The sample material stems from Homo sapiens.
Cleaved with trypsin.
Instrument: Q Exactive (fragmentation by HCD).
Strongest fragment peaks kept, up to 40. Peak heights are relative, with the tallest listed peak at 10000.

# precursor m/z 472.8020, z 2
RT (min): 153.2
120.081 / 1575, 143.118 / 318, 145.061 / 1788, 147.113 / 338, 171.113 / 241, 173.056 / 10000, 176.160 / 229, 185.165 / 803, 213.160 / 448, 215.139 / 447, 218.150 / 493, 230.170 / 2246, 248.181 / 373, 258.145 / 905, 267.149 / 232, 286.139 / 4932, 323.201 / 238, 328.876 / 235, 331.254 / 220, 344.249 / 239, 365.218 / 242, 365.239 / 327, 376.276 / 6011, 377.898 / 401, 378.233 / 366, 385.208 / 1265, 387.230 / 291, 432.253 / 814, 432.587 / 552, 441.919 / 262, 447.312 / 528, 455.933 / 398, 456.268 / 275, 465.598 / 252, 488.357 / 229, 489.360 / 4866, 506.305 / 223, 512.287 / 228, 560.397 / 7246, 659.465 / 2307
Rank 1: GDIVIAK(+229.16) (0.50); else GDIVLAK(+229.16) (0.45)
Neutral mass: 943.589 Da
Interpreted peaks (first sequence): {"b2": 173.06, "y3": 560.40, "y1": 376.28, "b3": 286.14, "y4": 659.47, "cleaved tag": 230.17, "a2": 145.06, "b4": 385.21, "a3": 258.15, "int IV-CO": 185.17, "y2": 447.31, "int IV": 213.16}